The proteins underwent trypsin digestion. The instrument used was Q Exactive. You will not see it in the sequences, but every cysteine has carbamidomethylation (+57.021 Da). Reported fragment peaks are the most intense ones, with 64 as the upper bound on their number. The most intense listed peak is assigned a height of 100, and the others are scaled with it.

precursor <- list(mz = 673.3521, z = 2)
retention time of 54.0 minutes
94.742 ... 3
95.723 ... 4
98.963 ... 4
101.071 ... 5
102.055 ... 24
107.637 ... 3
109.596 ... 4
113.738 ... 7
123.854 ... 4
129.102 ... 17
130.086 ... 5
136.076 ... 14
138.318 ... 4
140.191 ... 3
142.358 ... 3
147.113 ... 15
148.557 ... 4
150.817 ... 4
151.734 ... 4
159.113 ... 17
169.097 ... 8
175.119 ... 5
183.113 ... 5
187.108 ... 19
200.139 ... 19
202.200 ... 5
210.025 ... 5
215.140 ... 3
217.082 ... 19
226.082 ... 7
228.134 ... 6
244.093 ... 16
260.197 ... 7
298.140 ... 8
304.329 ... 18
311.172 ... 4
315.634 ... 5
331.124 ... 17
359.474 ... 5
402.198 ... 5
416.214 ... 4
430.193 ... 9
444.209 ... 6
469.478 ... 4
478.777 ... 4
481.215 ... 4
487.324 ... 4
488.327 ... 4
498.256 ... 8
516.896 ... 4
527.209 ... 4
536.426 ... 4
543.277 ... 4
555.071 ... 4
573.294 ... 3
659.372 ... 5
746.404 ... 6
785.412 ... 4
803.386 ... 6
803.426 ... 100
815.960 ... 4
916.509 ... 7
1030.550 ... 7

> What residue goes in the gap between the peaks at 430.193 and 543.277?
Here the gap is 113.084, a match for leucine or isoleucine (L/I) with its residue mass of 113.084.

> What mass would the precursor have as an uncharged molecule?
Taking the proton mass 1.00728 off the m/z and then multiplying by 2 gives 1344.690 Da.

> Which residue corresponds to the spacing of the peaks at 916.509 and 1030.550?
Difference 114.041, in line with asparagine (N) (residue mass 114.043).

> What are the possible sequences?
VSENIGSGDNLLK
Estimated probability: 99%

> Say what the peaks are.
803.426  y8
102.055  immonium E
187.108  b2
200.139  int. NI-CO
217.082  int. SE
159.113  a2
129.102  y1-H2O
331.124  int. SEN
244.093  int. EN
147.113  y1
430.193  b4
298.140  b3-H2O
169.097  b2-H2O
226.082  int. EN-H2O
260.197  y2
916.509  y9
1030.550  y10
444.209  int. SENI
228.134  int. NI
746.404  y7
659.372  y6
130.086  y1-NH3
402.198  a4
543.277  b5
487.324  y4
785.412  y8-H2O

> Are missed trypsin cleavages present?
No, none.

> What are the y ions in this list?
y1, y2, y4, y6, y7, y8, y9 and y10.